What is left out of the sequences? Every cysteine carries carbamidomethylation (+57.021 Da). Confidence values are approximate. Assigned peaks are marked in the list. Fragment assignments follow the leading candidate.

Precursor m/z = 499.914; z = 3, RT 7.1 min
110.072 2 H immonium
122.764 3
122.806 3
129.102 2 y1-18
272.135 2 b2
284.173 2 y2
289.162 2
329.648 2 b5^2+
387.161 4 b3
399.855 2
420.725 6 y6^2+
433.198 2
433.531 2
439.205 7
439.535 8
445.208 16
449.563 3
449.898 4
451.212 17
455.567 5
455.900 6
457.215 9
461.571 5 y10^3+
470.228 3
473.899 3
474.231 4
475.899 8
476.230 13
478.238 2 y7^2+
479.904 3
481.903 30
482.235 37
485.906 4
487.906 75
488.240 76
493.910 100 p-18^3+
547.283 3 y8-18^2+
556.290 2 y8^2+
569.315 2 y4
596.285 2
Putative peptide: DRDRDRDREHK (confidence 99%)
Elemental formula: C57H96N26O22 | Calculated monoisotopic mass: 1496.7192 Da | Explained intensity: 28% | Cleavages seen: 7 of 10 | From protein: U1 small nuclear ribonucleoprotein 70 kDa (SNRNP70, P08621) | Organism: Homo sapiens | Neutral mass: 1496.720 Da

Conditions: The material is from Homo sapiens. Protease used: trypsin. Fragmentation: HCD.